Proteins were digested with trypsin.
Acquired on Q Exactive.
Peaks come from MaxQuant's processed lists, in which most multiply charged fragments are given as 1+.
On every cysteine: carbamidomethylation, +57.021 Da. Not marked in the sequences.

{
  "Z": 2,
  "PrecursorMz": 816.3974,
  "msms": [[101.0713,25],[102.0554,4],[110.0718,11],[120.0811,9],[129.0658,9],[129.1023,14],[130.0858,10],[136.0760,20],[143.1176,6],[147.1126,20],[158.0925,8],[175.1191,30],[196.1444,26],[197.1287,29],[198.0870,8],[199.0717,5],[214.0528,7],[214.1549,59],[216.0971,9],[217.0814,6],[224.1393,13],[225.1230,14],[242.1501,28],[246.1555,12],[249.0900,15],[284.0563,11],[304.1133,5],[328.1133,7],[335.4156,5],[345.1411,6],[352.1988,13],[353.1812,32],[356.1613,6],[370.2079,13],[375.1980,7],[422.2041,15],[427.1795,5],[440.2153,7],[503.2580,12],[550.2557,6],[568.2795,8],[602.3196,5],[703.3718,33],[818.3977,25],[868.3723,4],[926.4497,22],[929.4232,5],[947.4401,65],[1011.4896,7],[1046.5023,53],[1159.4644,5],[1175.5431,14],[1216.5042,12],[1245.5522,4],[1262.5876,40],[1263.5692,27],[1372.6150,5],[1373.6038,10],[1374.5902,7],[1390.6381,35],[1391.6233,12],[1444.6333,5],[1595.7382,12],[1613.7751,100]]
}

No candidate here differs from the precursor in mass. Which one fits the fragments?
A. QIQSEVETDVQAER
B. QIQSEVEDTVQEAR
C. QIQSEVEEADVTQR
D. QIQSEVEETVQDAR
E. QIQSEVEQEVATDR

The answer is B. A count of matched b and y ions gives 12 for A, 15 for B, 9 for C, 10 for D and 9 for E.

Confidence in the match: 99%
Explained peaks: 101.0713 a1, 102.0554 Imm-E, 158.0925 y1-NH3, 175.1191 y1, 198.0870 int QS-H2O, 199.0717 int SE-H2O, 214.1549 a2, 216.0971 int QS, 217.0814 int SE, 224.1393 b2-H2O, 225.1230 b2-NH3, 242.1501 b2, 246.1555 y2, 345.1411 int QSE, 352.1988 b3-H2O, 353.1812 b3-NH3, 370.2079 b3, 375.1980 y3, 440.2153 b4-NH3, 503.2580 y4, 568.2795 b5-H2O, 602.3196 y5, 703.3718 y6, 818.3977 y7, 929.4232 b8, 947.4401 y8, 1046.5023 y9, 1175.5431 y10, 1245.5522 y11-NH3, 1262.5876 y11, 1372.6150 y12-H2O, 1373.6038 y12-NH3, 1390.6381 y12